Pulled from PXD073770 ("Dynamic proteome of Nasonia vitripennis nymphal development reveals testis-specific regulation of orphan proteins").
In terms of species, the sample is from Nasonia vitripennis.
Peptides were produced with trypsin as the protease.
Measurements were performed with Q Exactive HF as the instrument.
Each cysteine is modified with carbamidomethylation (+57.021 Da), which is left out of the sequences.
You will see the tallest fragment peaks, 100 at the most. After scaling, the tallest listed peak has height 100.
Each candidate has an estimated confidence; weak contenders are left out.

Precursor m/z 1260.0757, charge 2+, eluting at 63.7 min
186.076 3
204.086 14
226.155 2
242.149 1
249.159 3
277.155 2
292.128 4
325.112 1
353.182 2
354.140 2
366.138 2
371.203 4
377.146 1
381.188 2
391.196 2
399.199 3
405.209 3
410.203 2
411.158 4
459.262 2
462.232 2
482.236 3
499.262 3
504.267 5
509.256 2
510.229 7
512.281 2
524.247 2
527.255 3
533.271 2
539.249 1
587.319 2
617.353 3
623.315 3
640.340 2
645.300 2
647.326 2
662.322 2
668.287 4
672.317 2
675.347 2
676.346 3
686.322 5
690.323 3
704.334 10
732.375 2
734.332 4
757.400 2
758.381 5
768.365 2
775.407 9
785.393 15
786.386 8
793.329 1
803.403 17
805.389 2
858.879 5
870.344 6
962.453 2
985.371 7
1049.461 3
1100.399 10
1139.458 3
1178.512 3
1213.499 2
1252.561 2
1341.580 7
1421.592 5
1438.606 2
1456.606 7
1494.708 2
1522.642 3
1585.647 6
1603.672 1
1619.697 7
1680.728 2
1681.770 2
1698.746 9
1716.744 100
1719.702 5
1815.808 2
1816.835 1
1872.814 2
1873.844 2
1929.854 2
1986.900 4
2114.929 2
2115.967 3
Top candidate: LYQGAGGGVPPTGGEESDDDLKDEL (prob. 0.99)
Mods: none; Calculated mass: 2518.1347 Da; Bonds covered: 16 of 24; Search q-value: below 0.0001; Source protein: Delta-aminolevulinic acid dehydratase (100120866, A0A7M7G5S9); Taxon: Nasonia vitripennis; Measured neutral mass: 2518.137 Da; Stretches of unproven order: L1-Y2, G13-E15, S17-D19, K22-L25
Peak labels: 249.159 is a(2), 277.155 is b(2), 292.128 is YQ internal, 353.182 is PPTG internal, 405.209 is b(3), 410.203 is PPTGG internal, 462.232 is b(4), 504.267 is y(4), 533.271 is b(5), 539.249 is PPTGGE internal, 617.353 is y(5), 647.326 is b(7), 676.346 is a(8), 686.322 is b(8)-H2O, 704.334 is b(8), 732.375 is y(6), 775.407 is a(9), 785.393 is b(9)-H2O, 786.386 is b(9)-NH3, 803.403 is b(9), 858.879 is y(16)²⁺, 1049.461 is y(9), 1178.512 is y(10), 1421.592 is y(13), 1522.642 is y(14), 1619.697 is y(15), 1698.746 is y(16)-H2O, 1716.744 is y(16), 1815.808 is y(17), 1872.814 is y(18), 1929.854 is y(19), 1986.900 is y(20), 2114.929 is y(22)